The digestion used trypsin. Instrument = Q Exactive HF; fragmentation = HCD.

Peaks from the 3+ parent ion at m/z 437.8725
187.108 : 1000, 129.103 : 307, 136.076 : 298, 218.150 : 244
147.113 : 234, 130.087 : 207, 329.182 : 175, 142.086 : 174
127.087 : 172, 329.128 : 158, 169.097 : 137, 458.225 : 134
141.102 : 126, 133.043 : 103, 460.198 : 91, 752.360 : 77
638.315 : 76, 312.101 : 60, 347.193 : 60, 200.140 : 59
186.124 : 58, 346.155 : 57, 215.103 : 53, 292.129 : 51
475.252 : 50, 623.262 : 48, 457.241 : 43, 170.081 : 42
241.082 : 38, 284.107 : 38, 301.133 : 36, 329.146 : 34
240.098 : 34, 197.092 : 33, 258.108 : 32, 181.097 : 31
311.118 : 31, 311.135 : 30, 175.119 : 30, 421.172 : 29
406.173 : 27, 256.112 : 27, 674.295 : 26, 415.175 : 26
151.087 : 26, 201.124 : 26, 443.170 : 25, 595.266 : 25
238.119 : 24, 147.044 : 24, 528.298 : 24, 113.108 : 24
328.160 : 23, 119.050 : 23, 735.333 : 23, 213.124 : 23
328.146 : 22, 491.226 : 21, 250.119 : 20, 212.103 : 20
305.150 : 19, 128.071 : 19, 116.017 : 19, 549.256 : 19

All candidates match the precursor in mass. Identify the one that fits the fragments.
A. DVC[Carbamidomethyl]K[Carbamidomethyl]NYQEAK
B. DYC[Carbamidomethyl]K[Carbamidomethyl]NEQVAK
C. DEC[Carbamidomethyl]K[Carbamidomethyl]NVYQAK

Answer: A
Compare the matched b and y ions: 9 for A, 2 for B and 2 for C.

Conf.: 90%
Labelled peaks:
187.108	a2
129.103	y1-H2O
136.076	imm. Y
218.150	y2
147.113	y1
130.087	y1-NH3
329.182	y3-H2O
458.225	y4-NH3
133.043	imm. C(cam)
460.198	internal-C[Carbamidomethyl]K[Carbamidomethyl]N
752.360	y6
638.315	y5
347.193	y3
200.140	y2-H2O
346.155	internal-C[Carbamidomethyl]K[Carbamidomethyl]
215.103	b2
292.129	internal-YQ
475.252	y4
623.262	internal-C[Carbamidomethyl]K[Carbamidomethyl]NY
457.241	y4-H2O
329.146	internal-QEA
240.098	internal-QE-H2O
197.092	b2-H2O
258.108	internal-QE
311.135	internal-QEA-H2O
421.172	internal-YQE
406.173	internal-NYQ
674.295	b5
201.124	y2-NH3
735.333	y6-NH3
549.256	y8²⁺